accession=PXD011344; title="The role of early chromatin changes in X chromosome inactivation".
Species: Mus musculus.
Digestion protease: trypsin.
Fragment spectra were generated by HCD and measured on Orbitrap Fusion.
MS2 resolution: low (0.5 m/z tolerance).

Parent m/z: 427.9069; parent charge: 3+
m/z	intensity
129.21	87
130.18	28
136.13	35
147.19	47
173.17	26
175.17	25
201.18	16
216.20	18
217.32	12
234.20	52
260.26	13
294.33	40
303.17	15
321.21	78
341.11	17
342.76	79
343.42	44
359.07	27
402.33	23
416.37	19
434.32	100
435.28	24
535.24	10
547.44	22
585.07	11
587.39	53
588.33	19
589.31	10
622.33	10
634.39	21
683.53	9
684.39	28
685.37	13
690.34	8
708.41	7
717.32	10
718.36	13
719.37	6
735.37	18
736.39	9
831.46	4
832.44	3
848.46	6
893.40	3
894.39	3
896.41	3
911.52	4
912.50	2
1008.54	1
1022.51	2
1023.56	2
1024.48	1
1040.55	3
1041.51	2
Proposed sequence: IKEYNSLLSSK
How sure: high
Modifications: none
Chemical formula: C57H96N14O19
Precursor error: +1.0 ppm
Matched intensity: 55%
Bond coverage: 9 of 10
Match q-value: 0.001
Organism: Mus musculus
Residues the ladder does not order: Y4-N5
Ion assignments: 147.19 [y1]; 234.20 [y2]; 321.21 [y3]; 434.32 [y4]; 547.44 [y5]; 634.39 [y6]; 911.52 [y8]; 1040.55 [y9]; 585.07 [y10 2+]; 735.37 [b6]; 848.46 [b7]; 129.21 [y1-H2O]; 216.20 [y2-H2O]; 303.17 [y3-H2O]; 718.36 [b6-NH3]; 831.46 [b7-NH3]; 343.42 [a3]; 136.13 [immonium Y]; 435.28 [y4 isotope]; 719.37 [b6-NH3 isotope]; 736.39 [b6 isotope]; 832.44 [b7-NH3 isotope]; 912.50 [y8 isotope]; 1041.51 [y9 isotope]